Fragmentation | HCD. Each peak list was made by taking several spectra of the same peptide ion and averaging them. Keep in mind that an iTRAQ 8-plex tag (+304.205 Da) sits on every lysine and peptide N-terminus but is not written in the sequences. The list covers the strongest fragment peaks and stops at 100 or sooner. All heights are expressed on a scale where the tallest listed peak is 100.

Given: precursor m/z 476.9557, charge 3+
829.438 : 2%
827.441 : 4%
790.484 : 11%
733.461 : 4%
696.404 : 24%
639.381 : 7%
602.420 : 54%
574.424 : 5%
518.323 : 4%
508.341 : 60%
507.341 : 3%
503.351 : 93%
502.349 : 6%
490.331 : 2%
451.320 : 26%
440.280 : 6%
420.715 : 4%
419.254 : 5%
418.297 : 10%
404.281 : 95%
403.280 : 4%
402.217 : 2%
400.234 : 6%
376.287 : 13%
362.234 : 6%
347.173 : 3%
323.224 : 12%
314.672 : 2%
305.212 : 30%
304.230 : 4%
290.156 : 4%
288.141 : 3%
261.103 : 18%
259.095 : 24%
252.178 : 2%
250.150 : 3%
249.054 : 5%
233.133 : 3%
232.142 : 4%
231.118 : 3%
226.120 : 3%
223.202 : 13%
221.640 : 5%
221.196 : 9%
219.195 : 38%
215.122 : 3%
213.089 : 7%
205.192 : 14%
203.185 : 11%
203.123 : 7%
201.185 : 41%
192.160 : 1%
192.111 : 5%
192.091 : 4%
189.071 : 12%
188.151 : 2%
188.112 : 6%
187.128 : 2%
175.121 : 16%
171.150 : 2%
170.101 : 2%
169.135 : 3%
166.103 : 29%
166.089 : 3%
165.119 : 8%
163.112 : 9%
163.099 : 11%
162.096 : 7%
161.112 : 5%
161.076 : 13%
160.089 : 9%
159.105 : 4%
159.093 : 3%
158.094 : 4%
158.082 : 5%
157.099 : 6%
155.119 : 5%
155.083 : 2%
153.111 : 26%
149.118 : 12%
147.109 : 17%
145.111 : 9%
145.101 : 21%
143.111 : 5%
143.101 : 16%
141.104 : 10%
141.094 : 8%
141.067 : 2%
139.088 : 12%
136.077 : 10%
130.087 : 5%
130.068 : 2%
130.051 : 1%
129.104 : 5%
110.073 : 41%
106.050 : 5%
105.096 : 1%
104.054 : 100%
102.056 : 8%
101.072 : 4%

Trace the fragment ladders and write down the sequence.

The precursor has m/z 476.9557 and charge 3+, which gives a neutral mass of 1427.845 Da.

y-ion ladder, read starting at the C-terminus, from H2O plus a proton (19.018):
y1 451.320: +432.302 = K(+304.21)
y2 508.341: +57.021 = G
y3 639.381: +131.040 = M
y4 696.404: +57.023 = G
y5 827.441: +131.037 = M
Step from the last y ion to MH+: 601.41 = residues not identified by this step

Start at 1.007 (a proton) and follow the b series from the N-terminus:
b1 404.281: +403.274 = V with the terminal +304.21
b2 503.351: +99.070 = V
b3 602.420: +99.069 = V
b4 733.461: +131.041 = M
b5 790.484: +57.023 = G
Last b ion to whole peptide (MH+, less water): 620.36 = residues not identified by this step

The matching sequence is VVVMGMGK, which has a calculated mass of 1427.845 Da.

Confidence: 0.99
Peaks accounted for:
104.054: imm. M
161.076: int MG-CO
189.071: int MG
203.123: int VM-CO
231.118: int VM
288.141: int VMG
305.212: intact tag
376.287: a1
404.281: b1
451.320: y1
490.331: y2-H2O
503.351: b2
508.341: y2
574.424: a3
602.420: b3
639.381: y3
696.404: y4
733.461: b4
790.484: b5
827.441: y5